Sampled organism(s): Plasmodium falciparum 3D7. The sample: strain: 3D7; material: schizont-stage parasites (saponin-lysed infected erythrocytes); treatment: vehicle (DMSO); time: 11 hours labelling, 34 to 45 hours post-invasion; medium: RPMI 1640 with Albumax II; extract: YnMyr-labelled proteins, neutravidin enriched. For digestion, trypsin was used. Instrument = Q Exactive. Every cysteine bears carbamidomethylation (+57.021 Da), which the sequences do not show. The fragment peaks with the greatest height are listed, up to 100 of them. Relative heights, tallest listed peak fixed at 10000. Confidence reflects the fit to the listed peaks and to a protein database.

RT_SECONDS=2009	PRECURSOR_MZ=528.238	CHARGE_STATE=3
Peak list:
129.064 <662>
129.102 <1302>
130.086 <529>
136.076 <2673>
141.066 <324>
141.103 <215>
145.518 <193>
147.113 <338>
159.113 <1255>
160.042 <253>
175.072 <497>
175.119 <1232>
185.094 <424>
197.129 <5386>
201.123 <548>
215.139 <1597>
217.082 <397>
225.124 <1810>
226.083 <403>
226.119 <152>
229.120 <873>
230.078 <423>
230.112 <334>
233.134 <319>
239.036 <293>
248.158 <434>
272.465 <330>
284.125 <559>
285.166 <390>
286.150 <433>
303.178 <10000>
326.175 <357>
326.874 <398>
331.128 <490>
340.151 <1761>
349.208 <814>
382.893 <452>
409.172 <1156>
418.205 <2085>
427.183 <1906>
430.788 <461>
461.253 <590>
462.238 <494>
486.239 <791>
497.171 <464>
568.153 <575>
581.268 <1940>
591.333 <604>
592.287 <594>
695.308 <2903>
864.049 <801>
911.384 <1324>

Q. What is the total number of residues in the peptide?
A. 13 residues.

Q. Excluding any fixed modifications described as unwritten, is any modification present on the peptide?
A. Nope.

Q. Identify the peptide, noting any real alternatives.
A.
  ELDSVQTDNYDQR [99%]

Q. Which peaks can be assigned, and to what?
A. {"303.18": "y2", "695.31": "y5", "136.08": "immonium Y", "418.21": "y3", "581.27": "y4", "427.18": "b4-H2O", "225.12": "b2-H2O", "340.15": "b3-H2O", "215.14": "a2", "911.38": "y7", "175.12": "y1", "229.12": "int. LD", "201.12": "int. LD-CO", "286.15": "y2-NH3", "230.08": "int. DN", "217.08": "int. TD", "285.17": "y2-H2O", "230.11": "int. QT"}

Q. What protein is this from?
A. Heat shock protein 60 (PF3D7_1015600, Q8IJN9), residues 455 to 467.

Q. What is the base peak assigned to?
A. The ion y2 accounts for m/z 303.178: the last 2 residues (QR), charge 1+.

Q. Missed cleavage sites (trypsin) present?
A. No site was missed.